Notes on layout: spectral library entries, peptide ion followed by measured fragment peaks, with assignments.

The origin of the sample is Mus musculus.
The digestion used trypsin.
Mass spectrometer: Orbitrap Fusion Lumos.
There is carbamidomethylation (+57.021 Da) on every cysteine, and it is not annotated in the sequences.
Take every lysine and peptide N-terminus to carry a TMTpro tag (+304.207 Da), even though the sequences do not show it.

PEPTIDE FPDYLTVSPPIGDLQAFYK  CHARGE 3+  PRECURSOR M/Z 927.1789
136.075 <26> Imm-Y
183.149 <11>
230.170 <15>
305.214 <16> intact tag
308.196 <11> int(PPI)
365.218 <8> int(PPIG)
376.150 <8> int(PDY)
383.192 <19> int(PIGD)
388.287 <6>
424.287 <24> a1
451.319 <54> y1
452.282 <100> b1
480.244 <37> int(PPIGD)
565.334 <13>
593.329 <7> int(PPIGDL)
610.355 <8>
614.382 <53> y2
664.361 <91> b3
721.387 <18>
761.450 <39> y3
792.424 <6>
799.429 <13> a4
827.424 <84> b4
832.487 <37> y4
912.513 <11> a5
940.508 <43> b5
943.519 <7> y5-NH3
960.545 <15> y5
997.530 <7>
1023.545 <50> b6-H2O
1041.556 <41> b6
1073.629 <10> y6
1122.613 <14> b7-H2O
1140.625 <14> b7
1209.644 <20> b8-H2O
1227.655 <27> b8
1245.677 <12> y8
1396.743 <19>
1455.813 <11> y10
1552.866 <48> y11
Probability: 99%

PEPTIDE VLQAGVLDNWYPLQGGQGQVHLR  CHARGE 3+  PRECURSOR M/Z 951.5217
110.071 <8> Imm-H
120.080 <5>
136.075 <13> Imm-Y
159.091 <27> Imm-W
175.118 <9> y1
183.149 <11> int(PL-CO)
211.144 <7> int(PL)
229.118 <4> int(LD)
230.170 <10>
288.202 <5> y2
305.214 <11> intact tag
323.215 <5>
343.161 <5> int(LDN)
376.287 <9> a1
404.282 <23> b1
418.298 <5>
425.261 <7> y3
451.319 <13>
517.366 <23> b2
604.362 <7>
645.424 <27> b3
709.408 <6> y6
716.462 <27> b4
773.483 <67> b5
844.556 <9> a6
872.551 <34> b6
894.489 <6> y8
986.637 <4>
1002.508 <5>
1005.488 <5>
1062.546 <5> y10-NH3
1079.568 <17> y10
1100.660 <11> b8
1192.653 <11> y11
1214.703 <14> b9
1272.682 <11> y12-NH3
1289.704 <100> y12
1400.786 <6> b10
1452.766 <16> y13
1518.827 <5>
Probability: 99%

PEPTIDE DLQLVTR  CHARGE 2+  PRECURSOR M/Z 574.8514
110.071 <11>
158.092 <8> y1-NH3
159.091 <11>
175.119 <49> y1
230.170 <23>
259.139 <16> y2-NH3
267.166 <9>
276.166 <9> y2
295.677 <10>
305.214 <26> intact tag
323.225 <11>
376.251 <7>
376.288 <11>
404.282 <45>
418.298 <14>
420.241 <13> b1
451.319 <25>
461.304 <9>
462.245 <11>
533.325 <40> b2
590.347 <23>
591.288 <18>
647.368 <25>
661.383 <26> b3
664.394 <15>
729.461 <54> y6
747.431 <19>
774.467 <17> b4
775.426 <38>
777.352 <23>
834.373 <78>
947.457 <18>
971.536 <8>
976.552 <13>
988.563 <22>
989.562 <45>
991.570 <98>
993.575 <100>
1018.562 <22>
1148.695 <83> p
Probability: 99%

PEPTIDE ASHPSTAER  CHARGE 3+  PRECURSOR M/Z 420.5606
110.071 <100> Imm-H
112.087 <10> Imm-R-NH3
115.086 <8>
116.070 <9>
136.075 <18>
157.097 <8> int(PS-CO)
158.092 <16> y1-NH3
171.138 <11>
175.119 <83> y1
185.071 <36>
185.092 <5> int(PS)
197.103 <5>
202.118 <9>
207.642 <5>
230.170 <12>
262.151 <6>
269.123 <8>
286.677 <6>
304.161 <7> y2
305.214 <28> intact tag
323.224 <11>
348.256 <11> a1
358.219 <6>
359.182 <6>
362.235 <6>
375.197 <6> y3
376.251 <35> b1
392.246 <8>
435.288 <11> a2
436.214 <7>
445.272 <11> b2-H2O
451.319 <16>
463.283 <48> b2
473.246 <12>
476.245 <17> y4
563.277 <51> y5
572.346 <10> a3
600.341 <6> b3
642.320 <6> y6-H2O
660.330 <47> y6
Probability: 99%

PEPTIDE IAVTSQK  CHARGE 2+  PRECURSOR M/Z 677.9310
120.080 <10>
136.075 <30>
158.092 <7>
175.119 <21>
230.170 <21>
232.176 <7>
278.113 <8>
305.161 <5>
305.214 <17> intact tag
306.164 <6>
390.303 <12> a1
418.298 <31> b1
419.257 <6>
433.273 <5>
451.319 <16> y1
489.335 <26> b2
504.345 <6>
532.341 <13>
560.408 <5> a3
588.310 <12>
588.404 <10> b3
591.341 <5>
666.409 <12> y3
689.451 <6> b4
695.403 <5>
716.368 <10>
752.425 <7>
763.356 <5>
767.458 <9> y4
809.447 <10>
869.449 <10>
876.398 <8>
921.427 <8>
1177.536 <5>
1181.550 <24>
1194.559 <30>
1194.718 <5>
1198.573 <100>
1198.730 <24>
1225.561 <5>
Probability: 90%
Could also be: LAVTSQK, probability 5%

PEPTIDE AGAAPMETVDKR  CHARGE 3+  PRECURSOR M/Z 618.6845
110.071 <6>
175.119 <18> y1
229.100 <5>
230.170 <29>
232.176 <8>
305.214 <28> intact tag
323.224 <12>
348.256 <6> a1
358.142 <6> int(PME)
376.251 <13> b1
388.287 <12>
433.272 <12> b2
447.286 <14>
450.295 <12>
451.319 <34>
452.280 <6>
452.301 <18>
504.309 <17> b3
538.351 <10>
548.372 <23>
550.388 <7>
575.346 <31> b4
578.310 <17>
607.420 <44> y2
691.394 <11>
785.457 <6>
1080.613 <100>
1083.640 <11>
1124.579 <6>
1237.756 <14>
1279.697 <37> y8
1350.734 <6> y9
1517.746 <5>
1526.776 <11>
1533.766 <7>
1539.784 <18>
1543.797 <45>
1696.911 <27>
1699.918 <11>
1854.040 <9> p
Probability: 99%